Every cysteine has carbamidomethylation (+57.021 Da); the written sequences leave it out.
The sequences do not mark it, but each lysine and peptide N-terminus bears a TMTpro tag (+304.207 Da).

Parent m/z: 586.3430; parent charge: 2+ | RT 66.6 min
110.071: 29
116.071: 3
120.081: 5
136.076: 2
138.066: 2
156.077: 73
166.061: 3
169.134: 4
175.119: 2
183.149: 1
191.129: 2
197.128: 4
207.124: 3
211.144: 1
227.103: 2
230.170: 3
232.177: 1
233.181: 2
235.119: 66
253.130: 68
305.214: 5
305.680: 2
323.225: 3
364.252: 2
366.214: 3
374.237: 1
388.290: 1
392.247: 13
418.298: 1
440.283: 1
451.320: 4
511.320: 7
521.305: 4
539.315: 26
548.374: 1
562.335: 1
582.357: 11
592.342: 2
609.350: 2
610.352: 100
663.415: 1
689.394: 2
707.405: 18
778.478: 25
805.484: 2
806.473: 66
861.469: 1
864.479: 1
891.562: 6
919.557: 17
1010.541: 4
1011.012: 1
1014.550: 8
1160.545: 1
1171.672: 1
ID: SFAPVLPH - firm
PTMs: only the fixed ones; Calculated mass: 1170.6722 Da; Error: -0.6 ppm; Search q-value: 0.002; Specificity: one end was not made by the enzyme; Stretches of unproven order: none
Peak labels: y(1) at 156.077; y(2) at 253.130; y(3) at 366.214; y(5) at 562.335; b(1) at 392.247; b(2) at 539.315; b(3) at 610.352; b(4) at 707.405; b(5) at 806.473; b(6) at 919.557; y(1)-H2O at 138.066; y(2)-H2O at 235.119; b(2)-H2O at 521.305; b(3)-H2O at 592.342; b(4)-H2O at 689.394; a(1) at 364.252; a(2) at 511.320; a(3) at 582.357; a(5) at 778.478; a(6) at 891.562; prec at 1171.672; internal-PV-CO at 169.134; internal-LP-CO at 183.149; internal-PV at 197.128; internal-LP at 211.144; imm H at 110.071; imm F at 120.081; whole tag at 305.214

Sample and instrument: Sample from Rattus norvegicus. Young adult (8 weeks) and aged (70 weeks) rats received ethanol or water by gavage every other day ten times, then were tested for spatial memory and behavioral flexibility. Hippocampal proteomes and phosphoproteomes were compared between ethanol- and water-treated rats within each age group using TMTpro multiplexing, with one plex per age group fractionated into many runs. Experimental condition: material: hippocampus; time: aged (70 weeks old at start); tmt mix: ethanol gavage and water gavage rats; fraction: 9. Enzyme: trypsin. Instrument of acquisition: Q Exactive HF.